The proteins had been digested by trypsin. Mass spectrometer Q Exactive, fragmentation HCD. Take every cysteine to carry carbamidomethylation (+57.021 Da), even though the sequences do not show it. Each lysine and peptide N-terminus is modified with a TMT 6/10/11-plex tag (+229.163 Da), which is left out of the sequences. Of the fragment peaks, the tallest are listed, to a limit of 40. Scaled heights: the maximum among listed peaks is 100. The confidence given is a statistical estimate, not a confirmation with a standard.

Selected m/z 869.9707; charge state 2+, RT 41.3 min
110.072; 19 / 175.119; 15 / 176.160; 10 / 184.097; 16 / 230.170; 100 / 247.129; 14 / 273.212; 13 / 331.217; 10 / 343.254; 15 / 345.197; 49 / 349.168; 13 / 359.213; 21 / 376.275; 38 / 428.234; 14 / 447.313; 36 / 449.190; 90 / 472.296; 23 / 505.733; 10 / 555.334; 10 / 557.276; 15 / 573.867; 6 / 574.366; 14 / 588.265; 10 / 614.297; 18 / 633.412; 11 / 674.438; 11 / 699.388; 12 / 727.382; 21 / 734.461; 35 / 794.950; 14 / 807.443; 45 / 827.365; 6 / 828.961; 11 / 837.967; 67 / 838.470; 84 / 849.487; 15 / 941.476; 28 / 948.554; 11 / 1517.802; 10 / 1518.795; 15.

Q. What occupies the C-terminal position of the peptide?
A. It is lysine (K).

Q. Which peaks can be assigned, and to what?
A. y1 +K 376.275, y2 +A 447.313, y4 +SV 633.412, y5 +T 734.461, y6 +D 849.487, y7 +V 948.554, b1 +D 345.197, b2-CH4SO 428.234, b3-CH4SO 557.276, b4-CH4SO 614.297, b5-CH4SO 727.382, b7-CH4SO 941.476, precursor-CH4SO++ 837.967, whole tag 230.170, precursor-CH4SO++ isotope 838.470

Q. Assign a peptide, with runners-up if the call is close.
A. DM[+15.9949]EGLVDTSVAK - secure